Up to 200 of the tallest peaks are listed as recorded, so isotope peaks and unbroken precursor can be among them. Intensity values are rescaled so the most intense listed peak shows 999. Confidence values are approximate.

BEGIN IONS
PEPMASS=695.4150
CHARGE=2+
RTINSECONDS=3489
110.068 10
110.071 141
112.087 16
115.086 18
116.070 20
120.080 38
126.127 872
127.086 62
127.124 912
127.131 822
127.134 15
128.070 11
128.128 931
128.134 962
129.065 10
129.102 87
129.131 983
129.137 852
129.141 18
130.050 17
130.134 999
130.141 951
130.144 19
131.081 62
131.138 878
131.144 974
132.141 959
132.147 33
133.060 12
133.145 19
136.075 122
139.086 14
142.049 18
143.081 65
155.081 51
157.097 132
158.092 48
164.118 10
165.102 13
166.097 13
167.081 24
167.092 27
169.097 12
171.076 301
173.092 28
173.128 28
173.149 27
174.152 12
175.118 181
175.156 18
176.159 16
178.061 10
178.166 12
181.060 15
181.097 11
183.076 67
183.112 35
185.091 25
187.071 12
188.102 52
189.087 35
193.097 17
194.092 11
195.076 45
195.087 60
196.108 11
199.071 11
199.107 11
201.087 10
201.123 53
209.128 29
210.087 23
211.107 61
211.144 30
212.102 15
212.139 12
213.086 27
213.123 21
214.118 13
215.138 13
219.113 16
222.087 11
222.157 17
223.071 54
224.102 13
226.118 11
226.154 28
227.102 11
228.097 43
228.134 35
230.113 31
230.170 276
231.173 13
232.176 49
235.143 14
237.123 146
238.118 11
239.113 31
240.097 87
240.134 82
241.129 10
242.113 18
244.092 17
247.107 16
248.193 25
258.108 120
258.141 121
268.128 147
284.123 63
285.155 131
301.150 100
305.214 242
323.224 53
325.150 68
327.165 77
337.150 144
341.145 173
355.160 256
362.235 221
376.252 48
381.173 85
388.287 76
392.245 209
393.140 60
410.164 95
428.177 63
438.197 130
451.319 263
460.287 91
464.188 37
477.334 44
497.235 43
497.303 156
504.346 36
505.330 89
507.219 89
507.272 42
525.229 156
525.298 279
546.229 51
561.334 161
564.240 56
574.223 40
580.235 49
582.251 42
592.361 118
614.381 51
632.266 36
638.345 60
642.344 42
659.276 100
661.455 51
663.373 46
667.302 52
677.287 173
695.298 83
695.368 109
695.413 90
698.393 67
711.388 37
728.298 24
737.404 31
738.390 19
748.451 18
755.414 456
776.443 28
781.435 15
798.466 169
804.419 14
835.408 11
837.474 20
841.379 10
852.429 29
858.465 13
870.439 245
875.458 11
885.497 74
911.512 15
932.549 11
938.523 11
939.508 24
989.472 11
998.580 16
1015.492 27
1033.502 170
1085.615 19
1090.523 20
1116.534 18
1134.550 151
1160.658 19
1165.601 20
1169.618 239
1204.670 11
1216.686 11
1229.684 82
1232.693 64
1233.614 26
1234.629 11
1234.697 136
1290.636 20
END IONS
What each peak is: 126.127 (reporter ion) | 127.124 (reporter ion) | 127.131 (reporter ion) | 127.134 (reporter ion) | 128.128 (reporter ion) | 128.134 (reporter ion) | 129.131 (reporter ion) | 129.137 (reporter ion) | 129.141 (reporter ion) | 130.134 (reporter ion) | 130.141 (reporter ion) | 130.144 (reporter ion) | 131.138 (reporter ion) | 131.144 (reporter ion) | 132.141 (reporter ion) | 132.147 (reporter ion) | 133.145 (reporter ion) | 136.075 (imm Y) | 305.214 (intact tag) | 392.245 (b1) | 451.319 (y1) | 477.334 (a2) | 505.330 (b2) | 592.361 (b3) | 614.381 (y2) | 695.413 (p^2+) | 748.451 (a5) | 776.443 (b5) | 781.435 (y4-17) | 798.466 (y4) | 885.497 (y5) | 911.512 (a6) | 939.508 (b6) | 998.580 (y6)
Hits: {"(+304.21)-SISPSYK(+304.21)": "fairly high, 90%"}
Formula: C51[13C]14H106N10[15N]4O18 | Theoretical neutral mass: 1388.8161 Da | Precursor mass error: -0.4 ppm | Intensity explained: 57% | Bond coverage: 5 of 6 | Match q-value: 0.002 | Protein: Tetratricopeptide repeat domain 13 (Ttc13, A0A1L1SSC7) | Protein positions: 807-813 | Measured neutral mass: 1388.815 Da | Order not fixed by the main ion series: P4-S5

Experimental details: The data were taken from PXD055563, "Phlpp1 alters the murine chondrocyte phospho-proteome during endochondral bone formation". The sample is from Mus musculus. Conditions of this sample: material: chondrocytes; extract: total protein (unenriched); fraction: 12. Cleaved with trypsin. Acquired on Orbitrap Fusion Lumos.